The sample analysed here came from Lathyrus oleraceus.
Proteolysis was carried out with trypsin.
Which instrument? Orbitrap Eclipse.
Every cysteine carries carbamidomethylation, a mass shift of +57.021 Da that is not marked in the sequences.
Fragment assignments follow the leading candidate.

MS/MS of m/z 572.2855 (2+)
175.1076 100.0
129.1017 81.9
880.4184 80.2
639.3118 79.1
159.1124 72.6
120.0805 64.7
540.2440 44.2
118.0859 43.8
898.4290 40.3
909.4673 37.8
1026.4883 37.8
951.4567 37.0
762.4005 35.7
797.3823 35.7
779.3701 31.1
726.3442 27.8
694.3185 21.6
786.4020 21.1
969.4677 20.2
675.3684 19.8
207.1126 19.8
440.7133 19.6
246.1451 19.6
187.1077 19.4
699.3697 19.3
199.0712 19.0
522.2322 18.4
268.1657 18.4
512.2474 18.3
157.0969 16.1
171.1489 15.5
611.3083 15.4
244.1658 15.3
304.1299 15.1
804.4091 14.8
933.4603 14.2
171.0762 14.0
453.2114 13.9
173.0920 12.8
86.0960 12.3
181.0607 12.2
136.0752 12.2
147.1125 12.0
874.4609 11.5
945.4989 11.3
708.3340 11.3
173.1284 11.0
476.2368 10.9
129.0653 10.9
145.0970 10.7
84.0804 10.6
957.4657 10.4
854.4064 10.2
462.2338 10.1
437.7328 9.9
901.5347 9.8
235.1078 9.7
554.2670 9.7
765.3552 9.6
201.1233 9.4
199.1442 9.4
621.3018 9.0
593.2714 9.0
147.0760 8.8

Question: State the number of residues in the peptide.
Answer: It has 12 residues.

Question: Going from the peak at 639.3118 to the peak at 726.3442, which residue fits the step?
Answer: The gap equals 87.0324 and corresponds to serine (S), which has a residue mass of 87.0320.

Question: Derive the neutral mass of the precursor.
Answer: 1142.556 Da, the result of (m/z minus 1.00728) times 2.

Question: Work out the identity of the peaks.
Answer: 118.09 -> y1; 175.11 -> y2; 246.15 -> y3; 957.47 -> y10; 187.11 -> b2; 540.24 -> b5; 639.31 -> b6; 726.34 -> b7; 797.38 -> b8; 898.43 -> b9; 969.47 -> b10; 1026.49 -> b11; 157.10 -> y2-H2O; 522.23 -> b5-H2O; 621.30 -> b6-H2O; 708.33 -> b7-H2O; 779.37 -> b8-H2O; 880.42 -> b9-H2O; 440.71 -> b9-H2O++; 951.46 -> b10-H2O; 476.24 -> b10-H2O++; 159.11 -> a2; 512.25 -> a5; 129.07 -> AG internal; 145.10 -> AT-CO internal; 173.09 -> AT internal; 453.21 -> VESH internal

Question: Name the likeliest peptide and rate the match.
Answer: SVESHVSATAGV - confident

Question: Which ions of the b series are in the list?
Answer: b2, b5, b6, b7, b8, b9, b10 and b11.

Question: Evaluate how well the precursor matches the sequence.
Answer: The error is -0.3 ppm relative to the theoretical m/z of 572.2857.

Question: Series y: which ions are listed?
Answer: y1, y2, y3 and y10.